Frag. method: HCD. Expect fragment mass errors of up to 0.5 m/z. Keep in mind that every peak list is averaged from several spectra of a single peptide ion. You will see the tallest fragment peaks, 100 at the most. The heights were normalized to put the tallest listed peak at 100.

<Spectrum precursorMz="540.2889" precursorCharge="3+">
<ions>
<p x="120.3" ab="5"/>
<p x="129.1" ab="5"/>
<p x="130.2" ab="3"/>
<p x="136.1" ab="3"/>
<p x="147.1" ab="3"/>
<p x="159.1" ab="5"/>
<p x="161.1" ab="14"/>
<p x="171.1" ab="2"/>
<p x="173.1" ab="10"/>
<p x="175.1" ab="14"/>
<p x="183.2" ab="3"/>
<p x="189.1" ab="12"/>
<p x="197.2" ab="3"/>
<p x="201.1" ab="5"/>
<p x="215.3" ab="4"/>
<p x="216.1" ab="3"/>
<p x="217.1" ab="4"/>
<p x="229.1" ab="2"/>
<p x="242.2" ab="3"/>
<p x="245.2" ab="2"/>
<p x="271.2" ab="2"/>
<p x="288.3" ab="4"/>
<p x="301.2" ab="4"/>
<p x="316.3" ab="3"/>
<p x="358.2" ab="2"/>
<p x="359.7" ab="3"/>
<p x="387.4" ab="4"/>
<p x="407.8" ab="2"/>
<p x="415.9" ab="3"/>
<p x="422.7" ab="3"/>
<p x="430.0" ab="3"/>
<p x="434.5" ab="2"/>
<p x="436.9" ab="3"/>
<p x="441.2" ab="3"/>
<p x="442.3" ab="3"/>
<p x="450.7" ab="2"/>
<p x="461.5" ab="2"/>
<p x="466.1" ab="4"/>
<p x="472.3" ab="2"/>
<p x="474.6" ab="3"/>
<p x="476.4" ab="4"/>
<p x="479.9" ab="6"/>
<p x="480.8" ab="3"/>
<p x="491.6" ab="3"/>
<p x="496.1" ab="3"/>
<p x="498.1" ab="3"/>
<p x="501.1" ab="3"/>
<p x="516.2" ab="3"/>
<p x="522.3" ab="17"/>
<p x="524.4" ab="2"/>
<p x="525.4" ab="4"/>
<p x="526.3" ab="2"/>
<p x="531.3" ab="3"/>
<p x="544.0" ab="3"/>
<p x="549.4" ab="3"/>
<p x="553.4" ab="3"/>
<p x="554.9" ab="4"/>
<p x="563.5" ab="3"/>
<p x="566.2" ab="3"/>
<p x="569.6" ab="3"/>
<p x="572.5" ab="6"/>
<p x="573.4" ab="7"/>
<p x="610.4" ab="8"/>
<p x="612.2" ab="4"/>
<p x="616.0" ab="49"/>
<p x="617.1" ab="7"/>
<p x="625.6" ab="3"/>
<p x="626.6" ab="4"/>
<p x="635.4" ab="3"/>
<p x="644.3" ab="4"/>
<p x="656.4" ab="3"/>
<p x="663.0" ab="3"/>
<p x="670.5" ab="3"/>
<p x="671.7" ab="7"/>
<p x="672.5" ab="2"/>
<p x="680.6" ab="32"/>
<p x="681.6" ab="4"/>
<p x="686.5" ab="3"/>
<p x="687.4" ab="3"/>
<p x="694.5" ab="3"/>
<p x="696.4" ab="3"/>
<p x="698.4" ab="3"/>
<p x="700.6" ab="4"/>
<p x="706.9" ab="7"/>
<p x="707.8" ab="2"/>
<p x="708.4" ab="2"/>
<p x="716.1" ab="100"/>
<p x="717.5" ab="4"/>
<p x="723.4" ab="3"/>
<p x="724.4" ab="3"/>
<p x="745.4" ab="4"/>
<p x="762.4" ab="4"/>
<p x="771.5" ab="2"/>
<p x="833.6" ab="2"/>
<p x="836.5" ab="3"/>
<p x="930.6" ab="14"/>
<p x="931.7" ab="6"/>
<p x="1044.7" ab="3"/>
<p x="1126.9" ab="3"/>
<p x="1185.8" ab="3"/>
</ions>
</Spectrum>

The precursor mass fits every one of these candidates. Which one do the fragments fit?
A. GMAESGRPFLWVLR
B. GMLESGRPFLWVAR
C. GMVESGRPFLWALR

Option A, GMAESGRPFLWVLR.

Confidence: very high
Identified fragments: 159.1 is immonium W; 161.1 is a_2; 171.1 is b_2-18; 175.1 is y_1; 189.1 is b_2; 288.3 is y_2; 387.4 is y_3; 573.4 is y_4; 616.0 is y_10^2; 680.6 is y_11^2; 686.5 is y_5; 716.1 is y_12^2; 833.6 is y_6; 930.6 is y_7; 931.7 is y_7 iso1